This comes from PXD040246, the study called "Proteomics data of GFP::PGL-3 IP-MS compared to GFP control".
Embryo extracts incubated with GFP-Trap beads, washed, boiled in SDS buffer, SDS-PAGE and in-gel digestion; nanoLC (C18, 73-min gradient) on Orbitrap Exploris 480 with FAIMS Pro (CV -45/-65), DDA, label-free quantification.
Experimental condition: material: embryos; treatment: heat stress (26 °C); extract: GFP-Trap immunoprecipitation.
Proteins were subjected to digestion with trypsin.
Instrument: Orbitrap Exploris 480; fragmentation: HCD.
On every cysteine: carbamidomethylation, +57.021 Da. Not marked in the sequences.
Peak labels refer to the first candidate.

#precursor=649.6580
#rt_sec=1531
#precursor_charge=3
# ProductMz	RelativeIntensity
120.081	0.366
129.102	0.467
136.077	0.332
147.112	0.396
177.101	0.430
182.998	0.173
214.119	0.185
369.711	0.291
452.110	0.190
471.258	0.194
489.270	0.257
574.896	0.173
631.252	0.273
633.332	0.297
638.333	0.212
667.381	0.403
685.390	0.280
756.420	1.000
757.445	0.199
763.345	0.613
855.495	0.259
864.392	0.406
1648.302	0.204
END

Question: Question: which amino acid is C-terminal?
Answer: The residue is lysine (K).

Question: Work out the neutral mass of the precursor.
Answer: (m/z − 1.00728) × 3 = 1945.952 Da.

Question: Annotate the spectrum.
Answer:
147.11  y1 +K
489.27  y4 +ENV
763.35  y6 +NC
864.39  y7 +T
471.26  b4
685.39  b6 +IT
756.42  b7 +A
855.50  b8 +V
129.10  y1-H2O
667.38  b6-H2O
369.71  b7-H2O++
214.12  internal VN

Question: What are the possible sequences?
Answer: KNDIITAVNNTNCENVK
Est. probability: 99%
Not ruled out: nothing close

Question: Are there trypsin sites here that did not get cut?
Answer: Yes: after K1 (1 in all).

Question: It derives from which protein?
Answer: Disks large homolog 1 (dlg-1, G5ECY0), residues 250 to 266.